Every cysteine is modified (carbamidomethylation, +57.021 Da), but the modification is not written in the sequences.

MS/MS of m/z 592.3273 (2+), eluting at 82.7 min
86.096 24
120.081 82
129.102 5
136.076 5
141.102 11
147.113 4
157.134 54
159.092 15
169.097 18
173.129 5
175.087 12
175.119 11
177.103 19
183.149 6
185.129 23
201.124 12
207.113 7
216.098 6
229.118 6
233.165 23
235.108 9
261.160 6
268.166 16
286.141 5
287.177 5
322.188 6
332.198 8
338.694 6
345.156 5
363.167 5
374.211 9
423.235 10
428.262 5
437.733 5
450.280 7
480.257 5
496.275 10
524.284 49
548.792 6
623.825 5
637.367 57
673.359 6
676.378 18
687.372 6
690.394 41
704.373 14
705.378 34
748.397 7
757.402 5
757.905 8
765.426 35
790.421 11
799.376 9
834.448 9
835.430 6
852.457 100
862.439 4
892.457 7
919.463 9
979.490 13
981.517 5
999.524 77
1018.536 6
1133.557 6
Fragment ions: 86.096 immonium L/I; 120.081 immonium F; 157.134 a2+; 185.129 b2+; 207.113 int(FS-CO); 216.098 int(SQ); 235.108 int(FS); 322.188 y2+; 332.198 b3+; 345.156 int(FSQ-H2O); 363.167 int(FSQ); 374.211 y6-H2O++; 423.235 y3+; 524.284 y4+; 637.367 y5+; 748.397 y6-NH3+; 765.426 y6+; 834.448 y7-H2O+; 835.430 y7-NH3+; 852.457 y7+; 981.517 y8-H2O+; 999.524 y8+
Proposed sequence: ALFSQITTRF
P(correct): 99%
Could also be: none found
PTMs: none; Molecular formula: C55H86N14O15; Theoretical neutral mass: 1182.6397 Da; Mass error: +0.3 ppm; Explained intensity: 58%; Cleavages seen: 7 of 9; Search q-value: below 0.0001; Protein match: NAD(P)-binding domain-containing protein (KIW84_034442, A0A9D4Y402); Location: 320-329; Organism: Pisum sativum; Neutral mass: 1182.640 Da
Probable co-eluting peptide: IFPAVLDVENPEFKR (3+), giving 175.119 y1+; 261.160 b2+; 450.280 y3+; 676.378 y5+; 790.421 y6+; 919.463 y7+; 1018.536 y8+; 1133.557 y9+

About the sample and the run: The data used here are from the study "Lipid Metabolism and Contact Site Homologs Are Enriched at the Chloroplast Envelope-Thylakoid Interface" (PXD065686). The sample comes from Lathyrus oleraceus. Sample details: material: chloroplast membrane fraction; extract: sucrose gradient membrane fraction, in-gel tryptic digest. Proteolysis was carried out with trypsin. Which instrument? Orbitrap Eclipse.